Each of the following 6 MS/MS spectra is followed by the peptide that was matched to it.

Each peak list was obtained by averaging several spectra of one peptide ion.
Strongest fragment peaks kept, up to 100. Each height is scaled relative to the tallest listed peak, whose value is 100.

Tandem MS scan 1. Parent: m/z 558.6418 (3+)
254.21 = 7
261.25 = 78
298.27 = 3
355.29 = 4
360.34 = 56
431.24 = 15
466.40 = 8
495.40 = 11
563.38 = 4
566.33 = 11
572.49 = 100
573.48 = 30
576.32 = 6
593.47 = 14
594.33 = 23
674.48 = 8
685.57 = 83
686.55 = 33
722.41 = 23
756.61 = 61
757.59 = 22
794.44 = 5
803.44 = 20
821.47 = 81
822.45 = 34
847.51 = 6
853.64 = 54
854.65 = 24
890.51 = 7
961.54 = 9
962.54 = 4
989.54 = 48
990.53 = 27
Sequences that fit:
#1 VKDEEGYPAIVLVNK, probability 90%
Monoisotopic mass: 1672.9036 Da
Fragment assignments:
| m/z | ion |
|---|---|
| 261.25 | y2 |
| 360.34 | y3 |
| 572.49 | y5 |
| 685.57 | y6 |
| 756.61 | y7 |
| 853.64 | y8 |
| 821.47 | b7 |
| 989.54 | b9 |
| 495.40 | b9^2+ |
| 803.44 | b7-H2O |
| 890.51 | a8 |
| 961.54 | a9 |
| 573.48 | y5 iso1 |
| 686.55 | y6 iso1 |
| 757.59 | y7 iso1 |
| 822.45 | b7 iso1 |
| 854.65 | y8 iso1 |
| 990.53 | b9 iso1 |

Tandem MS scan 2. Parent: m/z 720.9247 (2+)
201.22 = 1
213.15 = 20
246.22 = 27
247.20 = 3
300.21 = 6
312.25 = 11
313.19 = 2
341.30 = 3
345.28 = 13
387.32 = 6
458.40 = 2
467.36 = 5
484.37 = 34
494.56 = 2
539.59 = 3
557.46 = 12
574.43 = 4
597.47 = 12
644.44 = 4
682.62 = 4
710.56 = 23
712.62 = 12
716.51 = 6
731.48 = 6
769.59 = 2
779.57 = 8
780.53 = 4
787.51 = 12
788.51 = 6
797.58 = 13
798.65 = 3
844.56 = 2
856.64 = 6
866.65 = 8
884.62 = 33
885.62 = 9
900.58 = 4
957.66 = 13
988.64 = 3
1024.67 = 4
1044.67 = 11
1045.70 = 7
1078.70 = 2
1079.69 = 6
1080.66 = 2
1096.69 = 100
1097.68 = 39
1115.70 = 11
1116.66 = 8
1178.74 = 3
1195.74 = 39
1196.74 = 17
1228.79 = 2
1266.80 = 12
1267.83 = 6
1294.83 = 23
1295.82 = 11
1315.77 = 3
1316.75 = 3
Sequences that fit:
#1 RVIDLISSPDVVK, probability 99%
Monoisotopic mass: 1439.8348 Da
Fragment assignments:
| m/z | ion |
|---|---|
| 246.22 | y2 |
| 345.28 | y3 |
| 557.46 | y5 |
| 644.44 | y6 |
| 731.48 | y7 |
| 844.56 | y8 |
| 957.66 | y9 |
| 484.37 | b4 |
| 597.47 | b5 |
| 710.56 | b6 |
| 797.58 | b7 |
| 884.62 | b8 |
| 1096.69 | b10 |
| 1195.74 | b11 |
| 1294.83 | b12 |
| 467.36 | b4-NH3 |
| 779.57 | b7-H2O |
| 866.65 | b8-H2O |
| 1078.70 | b10-H2O |
| 1079.69 | b10-NH3 |
| 1178.74 | b11-NH3 |
| 341.30 | a3 |
| 682.62 | a6 |
| 769.59 | a7 |
| 856.64 | a8 |
| 1266.80 | y12-H2O or a12 |
| 798.65 | b7 iso1 |
| 885.62 | b8 iso1 |
| 1080.66 | b10-NH3 iso1 |
| 1097.68 | b10 iso1 |
| 1196.74 | b11 iso1 |
| 1295.82 | b12 iso1 |

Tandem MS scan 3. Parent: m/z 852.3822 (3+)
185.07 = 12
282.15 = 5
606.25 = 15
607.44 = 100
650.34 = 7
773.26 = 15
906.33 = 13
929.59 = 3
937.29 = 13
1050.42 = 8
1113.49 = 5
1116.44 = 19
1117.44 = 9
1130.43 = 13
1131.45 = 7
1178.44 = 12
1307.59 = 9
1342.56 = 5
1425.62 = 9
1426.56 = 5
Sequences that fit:
#1 SPPDNPEPPAQPDPPIDEDEWGR, probability 90%
Monoisotopic mass: 2554.1248 Da
Fragment assignments:
| m/z | ion |
|---|---|
| 906.33 | y7 |
| 1116.44 | y9 |
| 607.44 | y10^2+ |
| 1425.62 | y12 |
| 185.07 | b2 |
| 282.15 | b3 |
| 1130.43 | b11 |
| 1342.56 | b13 |
| 773.26 | y6-H2O |
| 1113.49 | b11-NH3 |
| 1117.44 | y9 iso1 |
| 1131.45 | b11 iso1 |
| 1426.56 | y12 iso1 |

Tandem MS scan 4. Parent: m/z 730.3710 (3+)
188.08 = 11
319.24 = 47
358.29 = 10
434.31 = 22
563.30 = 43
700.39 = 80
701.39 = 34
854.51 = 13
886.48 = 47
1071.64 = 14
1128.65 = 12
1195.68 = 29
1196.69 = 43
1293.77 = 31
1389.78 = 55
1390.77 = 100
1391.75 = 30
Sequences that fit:
#1 SVEAGDLKPPPVLWHEDSGR, probability 90%
Monoisotopic mass: 2188.0913 Da
Fragment assignments:
| m/z | ion |
|---|---|
| 319.24 | y3 |
| 434.31 | y4 |
| 563.30 | y5 |
| 700.39 | y6 |
| 886.48 | y7 |
| 1195.68 | y10 |
| 1389.78 | y12 |
| 701.39 | y6 iso1 |

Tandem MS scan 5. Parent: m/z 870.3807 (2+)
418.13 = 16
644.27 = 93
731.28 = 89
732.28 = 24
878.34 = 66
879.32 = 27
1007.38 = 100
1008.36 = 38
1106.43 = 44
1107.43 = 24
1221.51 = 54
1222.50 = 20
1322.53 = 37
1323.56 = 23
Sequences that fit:
#1 SLGC[Carbamidomethyl]TDVEFSPEDAGR, probability 99%
Monoisotopic mass: 1738.7468 Da
Fragment assignments:
| m/z | ion |
|---|---|
| 644.27 | y6 |
| 731.28 | y7 |
| 878.34 | y8 |
| 1007.38 | y9 |
| 1106.43 | y10 |
| 1221.51 | y11 |
| 1322.53 | y12 |
| 418.13 | b4 or y4 |
| 732.28 | y7 iso1 |
| 879.32 | y8 iso1 |
| 1008.36 | y9 iso1 |
| 1107.43 | y10 iso1 |
| 1222.50 | y11 iso1 |
| 1323.56 | y12 iso1 |

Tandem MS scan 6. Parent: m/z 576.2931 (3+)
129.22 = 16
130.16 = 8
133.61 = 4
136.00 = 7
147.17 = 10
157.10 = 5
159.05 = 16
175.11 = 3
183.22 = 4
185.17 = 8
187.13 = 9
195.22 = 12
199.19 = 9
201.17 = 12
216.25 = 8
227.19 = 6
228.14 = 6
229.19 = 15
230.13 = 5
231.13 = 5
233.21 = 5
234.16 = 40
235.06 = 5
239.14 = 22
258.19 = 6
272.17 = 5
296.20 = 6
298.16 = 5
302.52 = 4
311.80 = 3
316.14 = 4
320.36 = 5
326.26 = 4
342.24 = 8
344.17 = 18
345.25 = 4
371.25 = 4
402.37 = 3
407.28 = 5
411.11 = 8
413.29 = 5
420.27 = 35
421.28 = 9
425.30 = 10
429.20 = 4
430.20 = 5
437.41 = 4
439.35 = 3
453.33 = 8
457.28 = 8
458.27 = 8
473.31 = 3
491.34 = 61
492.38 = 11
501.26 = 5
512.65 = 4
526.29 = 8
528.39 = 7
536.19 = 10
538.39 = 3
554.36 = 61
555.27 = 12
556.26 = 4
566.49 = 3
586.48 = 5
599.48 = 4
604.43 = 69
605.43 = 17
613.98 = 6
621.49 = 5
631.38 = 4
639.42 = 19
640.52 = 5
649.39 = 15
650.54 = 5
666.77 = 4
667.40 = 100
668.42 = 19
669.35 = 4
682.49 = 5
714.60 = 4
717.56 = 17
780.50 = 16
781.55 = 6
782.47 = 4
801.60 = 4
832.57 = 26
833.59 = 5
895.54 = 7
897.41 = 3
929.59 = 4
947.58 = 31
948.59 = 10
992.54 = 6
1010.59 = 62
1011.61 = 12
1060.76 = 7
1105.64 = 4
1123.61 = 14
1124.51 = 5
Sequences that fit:
#1 THGEEILDDIIAWSK, probability 99%
Monoisotopic mass: 1725.8574 Da
Fragment assignments:
| m/z | ion |
|---|---|
| 147.17 | y1 |
| 234.16 | y2 |
| 420.27 | y3 |
| 491.34 | y4 |
| 604.43 | y5 |
| 717.56 | y6 |
| 832.57 | y7 |
| 947.58 | y8 |
| 1060.76 | y9 |
| 239.14 | b2 |
| 296.20 | b3 |
| 425.30 | b4 |
| 554.36 | b5 |
| 667.40 | b6 |
| 780.50 | b7 |
| 895.54 | b8 |
| 1010.59 | b9 |
| 1123.61 | b10 |
| 129.22 | y1-H2O |
| 216.25 | y2-H2O |
| 473.31 | y4-H2O |
| 929.59 | y8-H2O |
| 407.28 | b4-H2O |
| 649.39 | b6-H2O |
| 992.54 | b9-H2O |
| 1105.64 | b10-H2O |
| 526.29 | a5 |
| 639.42 | a6 |
| 159.05 | imm(W) |
| 421.28 | y3 iso1 |
| 492.38 | y4 iso1 |
| 555.27 | b5 iso1 |
| 605.43 | y5 iso1 |
| 650.54 | b6-H2O iso1 |
| 668.42 | b6 iso1 |
| 781.55 | b7 iso1 |
| 833.59 | y7 iso1 |
| 948.59 | y8 iso1 |
| 1011.61 | b9 iso1 |
| 1124.51 | b10 iso1 |

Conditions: Source species: Zea mays. Fragmentation technique: HCD. The fragment scans are low resolution (about ±0.5 m/z).